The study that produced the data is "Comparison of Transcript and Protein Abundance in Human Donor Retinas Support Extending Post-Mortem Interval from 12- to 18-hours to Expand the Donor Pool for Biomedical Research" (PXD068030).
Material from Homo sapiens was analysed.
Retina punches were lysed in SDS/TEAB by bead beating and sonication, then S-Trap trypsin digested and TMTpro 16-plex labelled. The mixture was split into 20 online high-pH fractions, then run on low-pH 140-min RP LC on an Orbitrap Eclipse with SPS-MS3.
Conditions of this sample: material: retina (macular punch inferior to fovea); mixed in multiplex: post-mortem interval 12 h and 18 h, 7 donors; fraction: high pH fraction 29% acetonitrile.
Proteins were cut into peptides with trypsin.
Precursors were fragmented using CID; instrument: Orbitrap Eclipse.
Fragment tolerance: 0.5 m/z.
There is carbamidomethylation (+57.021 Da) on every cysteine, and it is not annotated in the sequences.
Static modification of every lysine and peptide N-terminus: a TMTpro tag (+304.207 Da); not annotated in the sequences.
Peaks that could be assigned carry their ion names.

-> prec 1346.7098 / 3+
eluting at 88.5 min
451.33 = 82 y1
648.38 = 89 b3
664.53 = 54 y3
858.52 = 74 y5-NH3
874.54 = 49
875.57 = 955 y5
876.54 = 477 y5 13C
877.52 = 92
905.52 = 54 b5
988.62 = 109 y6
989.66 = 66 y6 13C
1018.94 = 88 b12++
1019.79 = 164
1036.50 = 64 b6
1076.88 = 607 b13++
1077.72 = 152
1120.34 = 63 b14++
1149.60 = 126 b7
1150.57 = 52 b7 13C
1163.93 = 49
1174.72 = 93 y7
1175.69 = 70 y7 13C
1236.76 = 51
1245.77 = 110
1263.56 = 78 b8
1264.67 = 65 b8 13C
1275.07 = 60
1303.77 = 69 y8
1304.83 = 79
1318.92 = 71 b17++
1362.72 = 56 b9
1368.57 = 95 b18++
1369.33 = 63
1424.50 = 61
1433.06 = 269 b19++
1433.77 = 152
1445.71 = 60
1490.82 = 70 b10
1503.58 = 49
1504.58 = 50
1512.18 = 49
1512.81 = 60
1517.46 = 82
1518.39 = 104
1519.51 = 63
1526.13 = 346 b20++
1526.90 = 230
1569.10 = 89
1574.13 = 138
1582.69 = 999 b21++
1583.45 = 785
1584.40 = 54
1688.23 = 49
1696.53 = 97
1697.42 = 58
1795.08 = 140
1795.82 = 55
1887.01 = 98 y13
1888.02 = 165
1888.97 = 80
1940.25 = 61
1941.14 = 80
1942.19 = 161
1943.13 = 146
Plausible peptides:
* EVDEQMLNVQNKN[+0.9840]SSYFVEWIPNNVK (favoured)
* EVDEQMLNVQN[+0.9840]KNSSYFVEWIPNNVK (outside chance)